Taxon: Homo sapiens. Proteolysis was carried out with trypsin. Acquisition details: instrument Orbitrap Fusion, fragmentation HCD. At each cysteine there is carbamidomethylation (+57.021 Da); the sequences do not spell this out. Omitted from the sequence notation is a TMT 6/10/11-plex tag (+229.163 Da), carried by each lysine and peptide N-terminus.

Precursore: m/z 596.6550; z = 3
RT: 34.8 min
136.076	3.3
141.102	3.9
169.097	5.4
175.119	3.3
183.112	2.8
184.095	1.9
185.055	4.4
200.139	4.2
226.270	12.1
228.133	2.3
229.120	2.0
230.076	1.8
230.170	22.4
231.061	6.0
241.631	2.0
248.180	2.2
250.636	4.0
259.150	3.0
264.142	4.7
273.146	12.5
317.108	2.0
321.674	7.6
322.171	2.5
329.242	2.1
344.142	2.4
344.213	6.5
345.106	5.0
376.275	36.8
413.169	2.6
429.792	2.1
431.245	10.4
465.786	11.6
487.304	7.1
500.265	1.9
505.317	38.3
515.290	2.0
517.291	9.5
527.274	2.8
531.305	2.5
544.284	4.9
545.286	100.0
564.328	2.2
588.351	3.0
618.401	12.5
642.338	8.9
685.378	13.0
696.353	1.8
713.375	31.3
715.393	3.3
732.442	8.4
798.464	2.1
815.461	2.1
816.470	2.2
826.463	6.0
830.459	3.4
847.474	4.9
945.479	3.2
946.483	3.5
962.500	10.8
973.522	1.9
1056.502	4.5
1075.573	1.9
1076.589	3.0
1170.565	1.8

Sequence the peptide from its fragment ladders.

Since the precursor at m/z 596.6550 has charge 3+, its neutral mass is 1786.943 Da.

Reading from the C-terminal end, the y series starts at water plus a proton (19.018):
y1 376.275: +357.257 = K(+229.16)
y2 505.317: +129.042 = E
y3 618.401: +113.084 = L/I
y4 732.442: +114.041 = N
y5 847.474: +115.032 = D
y6 962.500: +115.026 = possibly D
y7 1075.573: +113.073 = L/I
Gap between the last y ion and the whole peptide (MH+): 712.38 = a gap (residues unknown)

b fragments, read from the N-terminus, starting with one proton (1.007):
b1 344.213: +343.206 = N with the terminal +229.16
b2 431.245: +87.032 = S
b3 545.286: +114.041 = N
b4 642.338: +97.052 = P
b5 713.375: +71.037 = A
b6 826.463: +113.088 = L/I
b8 1056.502: +230.039 = possibly D + D

So far the sequence reads NSNPAL[115.026]DNLEK, with masses in place of the unread parts. L stands for leucine or isoleucine, which have the same mass.

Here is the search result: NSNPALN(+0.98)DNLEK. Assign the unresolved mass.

N(+0.98) accounts for the 115.026 gap (calc. 115.027).
Its calculated mass is 1786.947 Da, and the precursor gives 1786.943.

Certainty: 99%
Matched peaks:
141.102,internal PA-CO
169.097,internal PA
200.139,internal NL-CO
228.133,internal NL
230.076,internal DN
230.170,intact tag
231.061,internal N(+0.98)D
344.142,internal LN(+0.98)D
344.213,b_1+
345.106,internal N(+0.98)DN
376.275,y_1+
431.245,b_2+
487.304,y_2-H2O+
505.317,y_2+
517.291,a_3+
527.274,b_3-H2O+
545.286,b_3+
618.401,y_3+
642.338,b_4+
685.378,a_5+
696.353,b_5-NH3+
713.375,b_5+
732.442,y_4+
798.464,a_6+
826.463,b_6+
847.474,y_5+
945.479,y_6-NH3+
946.483,y_6-NH3+ iso1
962.500,y_6+
1056.502,b_8+
1075.573,y_7+
1170.565,b_9+